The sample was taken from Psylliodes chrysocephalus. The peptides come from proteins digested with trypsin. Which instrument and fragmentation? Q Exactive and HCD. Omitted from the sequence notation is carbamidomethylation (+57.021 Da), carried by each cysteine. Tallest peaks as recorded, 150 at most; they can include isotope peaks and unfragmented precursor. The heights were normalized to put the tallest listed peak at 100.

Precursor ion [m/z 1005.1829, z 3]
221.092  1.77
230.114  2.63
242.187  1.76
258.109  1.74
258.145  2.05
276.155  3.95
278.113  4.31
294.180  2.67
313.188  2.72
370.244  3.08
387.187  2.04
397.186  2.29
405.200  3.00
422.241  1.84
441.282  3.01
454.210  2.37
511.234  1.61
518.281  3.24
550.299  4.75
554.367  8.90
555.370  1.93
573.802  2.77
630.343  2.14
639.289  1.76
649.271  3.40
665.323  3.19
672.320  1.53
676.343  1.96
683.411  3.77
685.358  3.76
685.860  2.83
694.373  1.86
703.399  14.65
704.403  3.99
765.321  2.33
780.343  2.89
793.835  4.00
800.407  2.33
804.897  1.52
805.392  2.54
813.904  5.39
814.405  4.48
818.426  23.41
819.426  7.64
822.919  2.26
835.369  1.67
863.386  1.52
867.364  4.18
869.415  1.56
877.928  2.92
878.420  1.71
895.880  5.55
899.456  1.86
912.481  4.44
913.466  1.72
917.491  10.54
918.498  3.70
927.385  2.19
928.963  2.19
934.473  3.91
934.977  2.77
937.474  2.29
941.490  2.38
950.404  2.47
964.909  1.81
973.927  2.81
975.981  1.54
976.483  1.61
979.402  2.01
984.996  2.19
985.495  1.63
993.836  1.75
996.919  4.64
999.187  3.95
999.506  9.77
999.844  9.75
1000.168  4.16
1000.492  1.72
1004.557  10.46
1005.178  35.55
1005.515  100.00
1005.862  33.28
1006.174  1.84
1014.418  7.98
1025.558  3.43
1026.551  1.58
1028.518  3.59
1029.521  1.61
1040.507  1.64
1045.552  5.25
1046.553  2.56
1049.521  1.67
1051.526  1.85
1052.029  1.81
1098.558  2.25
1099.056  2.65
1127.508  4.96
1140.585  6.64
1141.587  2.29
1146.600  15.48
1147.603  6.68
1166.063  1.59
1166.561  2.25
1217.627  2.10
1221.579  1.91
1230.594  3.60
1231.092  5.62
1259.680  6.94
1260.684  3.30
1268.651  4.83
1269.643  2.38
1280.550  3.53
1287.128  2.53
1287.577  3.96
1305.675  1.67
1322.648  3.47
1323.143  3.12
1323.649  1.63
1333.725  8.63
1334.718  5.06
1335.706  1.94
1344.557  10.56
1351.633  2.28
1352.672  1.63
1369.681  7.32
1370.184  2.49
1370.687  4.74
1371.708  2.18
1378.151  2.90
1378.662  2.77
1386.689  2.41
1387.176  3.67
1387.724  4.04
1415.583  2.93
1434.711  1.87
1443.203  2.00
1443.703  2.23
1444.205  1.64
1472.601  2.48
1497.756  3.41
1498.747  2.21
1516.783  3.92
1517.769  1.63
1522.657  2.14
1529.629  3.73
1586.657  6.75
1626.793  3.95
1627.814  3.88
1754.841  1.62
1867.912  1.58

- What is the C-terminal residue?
  That is lysine (K).

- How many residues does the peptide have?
  26 residues in total.

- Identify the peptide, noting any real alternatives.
    KIQAIENDLDQTQEQLTQVN[Deamidated]GKLEEK, secure

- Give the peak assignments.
    1005.52 precursor^3 13C
  1005.18 precursor^3
  818.43 y_7
  1146.60 y_10
  703.40 y_6
  917.49 y_8
  999.51 precursor-NH3^3
  999.84 precursor-NH3^3 13C
  554.37 b_5
  819.43 y_7 13C
  1369.68 b_12
  1259.68 y_11
  1147.60 y_10 13C
  1140.59 b_10
  1231.09 y_21^2 13C
  813.90 b_14^2
  1045.55 y_9
  1268.65 b_11
  1370.69 b_12 13C
  814.41 b_14^2 13C
  912.48 b_8
  1387.72 y_12
  704.40 y_6 13C
  1626.79 b_14
  999.19 precursor-H2O^3
  276.16 y_2
  1516.78 y_13
  934.47 b_16^2
  683.41 b_6
  685.36 b_12^2
  918.50 y_8 13C
  1230.59 y_21^2
  1028.52 y_9-NH3
  1322.65 y_23^2
  1025.56 b_9
  1497.76 b_13
  1260.68 y_11 13C
  518.28 y_4
  1323.14 y_23^2 13C
  370.24 b_3
  441.28 b_4
  405.20 y_3
  877.93 b_15^2
  1378.15 y_24-NH3^2
  685.86 b_12^2 13C
  934.98 b_16^2 13C
  573.80 y_10^2
  1378.66 y_24-NH3^2 13C
  313.19 internal-IQA
  1099.06 b_19^2 13C
  230.11 internal-QT
  1046.55 y_9 13C
  805.39 b_14-NH3^2
  1287.13 y_22^2
  1386.69 y_24^2
  800.41 y_7-H2O
  937.47 y_16^2
  1141.59 b_10 13C
  822.92 y_14^2
  1098.56 b_19^2
  1166.56 y_20^2 13C
  1443.70 y_25^2 13C
  1498.75 b_13 13C
  985.00 b_17^2
  928.96 y_16-NH3^2
  630.34 y_11^2
  258.15 y_2-H2O
  387.19 y_3-H2O
  1443.20 y_25^2
  676.34 b_12-H2O^2
  555.37 b_5 13C
  1221.58 y_21-H2O^2
  1434.71 y_25-NH3^2
  694.37 y_12^2
  1051.53 y_18^2
  1052.03 y_18^2 13C
  242.19 b_2
  258.11 internal-QE
  1040.51 b_18-NH3^2
  1444.21 y_25^2 13C2
  1352.67 b_12-NH3
  1323.65 y_23^2 13C2
  985.50 b_17^2 13C
  1754.84 b_15
  976.48 b_17-H2O^2 13C
  1029.52 y_9-NH3 13C
  1166.06 y_20^2
  1867.91 b_16
  869.42 b_15-NH3^2
  975.98 b_17-H2O^2
  804.90 b_14-H2O^2

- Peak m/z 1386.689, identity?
  For m/z 1386.689, the assignment is y_24^2: the last 24 residues (QAIENDLDQTQEQLTQVNGKLEEK), charge 2+.

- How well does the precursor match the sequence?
  The error is +0.6 ppm relative to the theoretical m/z of 1005.1823.

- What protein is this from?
  Tropomyosin (PSYICH_LOCUS13789, A0A9P0GLQ4), residues 49 to 74.